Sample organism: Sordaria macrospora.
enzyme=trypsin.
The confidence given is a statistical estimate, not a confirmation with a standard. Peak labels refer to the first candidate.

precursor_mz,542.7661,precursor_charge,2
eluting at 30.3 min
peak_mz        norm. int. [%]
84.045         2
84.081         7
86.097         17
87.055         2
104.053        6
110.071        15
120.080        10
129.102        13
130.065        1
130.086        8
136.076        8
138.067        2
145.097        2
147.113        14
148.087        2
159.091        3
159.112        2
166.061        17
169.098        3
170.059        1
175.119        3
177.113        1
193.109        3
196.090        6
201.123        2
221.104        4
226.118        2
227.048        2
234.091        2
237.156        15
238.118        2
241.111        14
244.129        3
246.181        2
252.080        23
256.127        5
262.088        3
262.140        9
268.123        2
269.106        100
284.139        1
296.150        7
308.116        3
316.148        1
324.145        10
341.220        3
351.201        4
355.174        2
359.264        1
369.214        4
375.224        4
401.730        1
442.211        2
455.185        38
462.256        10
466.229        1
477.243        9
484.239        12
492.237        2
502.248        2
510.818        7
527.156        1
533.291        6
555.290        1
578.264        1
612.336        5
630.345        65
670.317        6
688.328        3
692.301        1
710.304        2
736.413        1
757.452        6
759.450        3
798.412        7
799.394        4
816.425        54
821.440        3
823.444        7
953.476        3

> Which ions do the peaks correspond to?
147.113 -> y1 +K, 262.140 -> y2 +D, 375.224 -> y3 +L, 462.256 -> y4 +S, 533.291 -> y5 +A, 630.345 -> y6 +P, 816.425 -> y7 +W, 953.476 -> y8 +H, 477.243 -> y8++, 269.106 -> b2 +MH, 455.185 -> b3 +W, 710.304 -> b6 +PAS, 129.102 -> y1-H2O, 130.086 -> y1-NH3, 244.129 -> y2-H2O, 612.336 -> y6-H2O, 798.412 -> y7-H2O, 799.394 -> y7-NH3, 692.301 -> b6-H2O, 241.111 -> a2, 169.098 -> int(PA), 201.123 -> int(SL), 238.118 -> int(PAS-H2O), 256.127 -> int(PAS), 284.139 -> int(WP), 296.150 -> int(HW-CO), 316.148 -> int(SLD), 324.145 -> int(HW), 355.174 -> int(WPA), 369.214 -> int(PASL), 442.211 -> int(WPAS), 484.239 -> int(PASLD), 492.237 -> int(HWPA), 84.081 -> imm K-NH3, 86.097 -> imm L/I, 104.053 -> imm M, 110.071 -> imm H, 159.091 -> imm W

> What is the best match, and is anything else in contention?
MHWPASLDK (prob. 99%)

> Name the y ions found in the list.
y1, y2, y3, y4, y5, y6, y7 and y8.

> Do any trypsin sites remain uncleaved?
None.

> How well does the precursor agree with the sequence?
Against the calculated m/z of 542.7659, the error is +0.5 ppm.

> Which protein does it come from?
NADP-dependent oxidoreductase domain-containing protein (SMACR_01090, A0A8S8ZGU4), residues 134 to 142.